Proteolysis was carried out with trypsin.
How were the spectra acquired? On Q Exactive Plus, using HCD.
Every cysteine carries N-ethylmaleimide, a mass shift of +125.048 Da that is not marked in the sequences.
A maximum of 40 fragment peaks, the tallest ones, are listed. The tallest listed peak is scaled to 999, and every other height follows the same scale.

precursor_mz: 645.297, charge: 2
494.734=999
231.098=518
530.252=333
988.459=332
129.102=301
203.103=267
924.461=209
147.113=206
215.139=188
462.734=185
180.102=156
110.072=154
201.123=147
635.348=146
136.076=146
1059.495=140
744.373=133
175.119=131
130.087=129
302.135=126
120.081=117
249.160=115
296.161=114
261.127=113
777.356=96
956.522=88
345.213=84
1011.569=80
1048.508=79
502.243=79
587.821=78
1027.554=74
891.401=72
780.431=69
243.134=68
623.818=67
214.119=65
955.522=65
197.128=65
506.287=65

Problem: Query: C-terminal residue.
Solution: Arginine (R).

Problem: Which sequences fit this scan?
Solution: TEAPM[Oxidation]EIVCR 0.99

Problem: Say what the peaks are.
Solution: 494.734 y7^2+ | 231.098 b2 | 530.252 y8^2+ | 988.459 y7 | 203.103 a2 | 924.461 y7-CH4SO | 215.139 internal EI-CO | 462.734 y7-CH4SO^2+ | 1059.495 y8 | 744.373 y5 | 175.119 y1 | 302.135 b3 | 502.243 y3 | 891.401 y6 | 243.134 internal EI

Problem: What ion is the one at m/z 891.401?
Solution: The ion at m/z 891.401 is y6, corresponding to the last 6 residues (MEIVCR), charge 1+.

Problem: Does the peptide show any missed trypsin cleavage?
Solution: No site was missed.

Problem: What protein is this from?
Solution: Uncharacterized protein, isoform B (EP(2)2054, A1Z9K0), residues 867 to 876 (shared; other genes: 2).